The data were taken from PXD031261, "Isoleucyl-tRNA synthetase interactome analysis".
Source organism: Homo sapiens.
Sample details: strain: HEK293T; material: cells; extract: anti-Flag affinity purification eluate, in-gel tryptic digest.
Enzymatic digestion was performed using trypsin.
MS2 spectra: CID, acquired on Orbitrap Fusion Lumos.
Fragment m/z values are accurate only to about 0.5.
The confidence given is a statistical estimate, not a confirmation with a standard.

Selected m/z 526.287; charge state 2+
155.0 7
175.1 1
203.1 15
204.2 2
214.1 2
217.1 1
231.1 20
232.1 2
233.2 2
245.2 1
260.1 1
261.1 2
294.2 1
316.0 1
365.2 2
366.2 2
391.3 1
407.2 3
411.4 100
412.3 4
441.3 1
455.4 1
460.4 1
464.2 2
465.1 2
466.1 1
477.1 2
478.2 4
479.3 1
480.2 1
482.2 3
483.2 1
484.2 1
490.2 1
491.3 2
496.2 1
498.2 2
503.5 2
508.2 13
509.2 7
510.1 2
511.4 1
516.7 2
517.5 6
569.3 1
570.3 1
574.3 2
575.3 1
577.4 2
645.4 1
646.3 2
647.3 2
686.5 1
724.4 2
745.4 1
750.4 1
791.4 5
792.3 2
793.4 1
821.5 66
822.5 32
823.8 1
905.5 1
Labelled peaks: a2 = 203.1, b2 = 231.1, y3 = 407.2, y7++ = 411.4, y4 = 478.2, y4 iso1 = 479.3, b5 = 574.3, y5 = 577.4, b7 = 792.3, b7 iso1 = 793.4, y7 = 821.5, y7 iso1 = 822.5
Candidate peptides:
* VMPFVAM(+15.99)IK: 99%
Formula: C49H82N10O11S2; Calculated monoisotopic mass: 1050.5606 Da; Backbone bonds with an ion: 5 of 8; Source protein: Leucine--tRNA ligase, cytoplasmic (LARS1, Q9P2J5); Protein positions: 989-997; Measured neutral mass: 1050.559 Da